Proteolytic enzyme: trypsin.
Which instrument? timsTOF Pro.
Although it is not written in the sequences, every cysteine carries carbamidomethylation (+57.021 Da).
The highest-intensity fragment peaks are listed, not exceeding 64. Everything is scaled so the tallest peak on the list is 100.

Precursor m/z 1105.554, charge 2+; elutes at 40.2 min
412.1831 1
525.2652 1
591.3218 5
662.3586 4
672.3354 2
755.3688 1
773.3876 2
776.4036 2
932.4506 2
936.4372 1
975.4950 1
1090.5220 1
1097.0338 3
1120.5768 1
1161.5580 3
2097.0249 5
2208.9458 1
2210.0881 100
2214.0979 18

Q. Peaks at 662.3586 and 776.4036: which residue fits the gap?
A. Delta = 114.0450; match: asparagine (N) (residue mass 114.0429).

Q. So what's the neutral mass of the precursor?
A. Taking the proton mass 1.00728 off the m/z and then multiplying by 2 gives 2209.093 Da.

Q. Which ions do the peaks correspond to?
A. 591.3218 y5, 662.3586 y6, 776.4036 y7, 975.4950 y9, 1090.5220 y10, 1161.5580 y11, 525.2652 b5, 672.3354 b6, 773.3876 b7, 936.4372 b8, 1120.5768 b10, 755.3688 b7-H2O, 1097.0338 precursor-NH3^2+, 2210.0881 precursor, 412.1831 int. FTY

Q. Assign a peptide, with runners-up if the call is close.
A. LPQADFTYLADQANAPYGVR - 0.99